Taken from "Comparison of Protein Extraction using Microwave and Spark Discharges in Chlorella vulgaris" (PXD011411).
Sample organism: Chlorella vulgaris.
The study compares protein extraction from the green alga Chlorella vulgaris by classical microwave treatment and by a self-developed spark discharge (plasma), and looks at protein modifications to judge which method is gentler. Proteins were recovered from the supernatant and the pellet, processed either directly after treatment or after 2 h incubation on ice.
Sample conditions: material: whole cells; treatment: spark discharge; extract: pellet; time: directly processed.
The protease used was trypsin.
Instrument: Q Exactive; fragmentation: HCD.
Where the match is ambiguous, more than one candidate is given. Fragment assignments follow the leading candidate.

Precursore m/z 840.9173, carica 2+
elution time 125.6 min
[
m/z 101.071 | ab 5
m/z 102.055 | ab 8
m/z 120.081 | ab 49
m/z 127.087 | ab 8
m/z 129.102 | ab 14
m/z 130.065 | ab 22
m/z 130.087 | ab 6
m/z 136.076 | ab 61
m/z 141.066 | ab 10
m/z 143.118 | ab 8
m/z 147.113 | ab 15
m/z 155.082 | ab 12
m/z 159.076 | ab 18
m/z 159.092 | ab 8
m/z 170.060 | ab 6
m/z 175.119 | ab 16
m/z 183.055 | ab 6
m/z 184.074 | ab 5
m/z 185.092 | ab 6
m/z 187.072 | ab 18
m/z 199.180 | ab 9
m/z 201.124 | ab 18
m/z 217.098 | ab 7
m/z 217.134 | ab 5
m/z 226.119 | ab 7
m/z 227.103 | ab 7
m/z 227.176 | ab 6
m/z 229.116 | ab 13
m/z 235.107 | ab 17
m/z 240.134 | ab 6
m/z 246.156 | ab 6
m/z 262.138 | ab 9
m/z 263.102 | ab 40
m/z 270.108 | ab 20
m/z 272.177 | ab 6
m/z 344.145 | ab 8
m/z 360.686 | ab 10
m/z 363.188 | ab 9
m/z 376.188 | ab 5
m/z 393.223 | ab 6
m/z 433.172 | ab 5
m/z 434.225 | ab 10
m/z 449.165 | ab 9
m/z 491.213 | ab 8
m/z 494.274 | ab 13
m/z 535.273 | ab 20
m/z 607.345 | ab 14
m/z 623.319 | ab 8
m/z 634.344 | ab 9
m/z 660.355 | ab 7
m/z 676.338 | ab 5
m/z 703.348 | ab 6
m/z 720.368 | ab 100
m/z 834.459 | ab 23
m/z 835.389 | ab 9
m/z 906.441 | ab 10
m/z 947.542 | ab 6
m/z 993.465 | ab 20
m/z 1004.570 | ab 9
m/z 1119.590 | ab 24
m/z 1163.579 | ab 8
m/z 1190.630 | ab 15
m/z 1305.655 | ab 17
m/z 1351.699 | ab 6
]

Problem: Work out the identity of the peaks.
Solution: 120.081 [F immonium]; 129.102 [y1-18]; 130.087 [y1-17]; 147.113 [y1]; 235.107 [a2]; 262.138 [y2]; 263.102 [b2]; 344.145 [internal DID]; 363.188 [y3]; 376.188 [b3]; 434.225 [y4]; 491.213 [b4]; 494.274 [y10-17^2]; 535.273 [y5]; 634.344 [y6]; 834.459 [y8]; 947.542 [y9]; 1004.570 [y10]; 1119.590 [y11]; 1190.630 [y12]; 1305.655 [y13]

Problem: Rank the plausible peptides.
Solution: FDIDAN[+0.9840]GILSVTATDK (99%)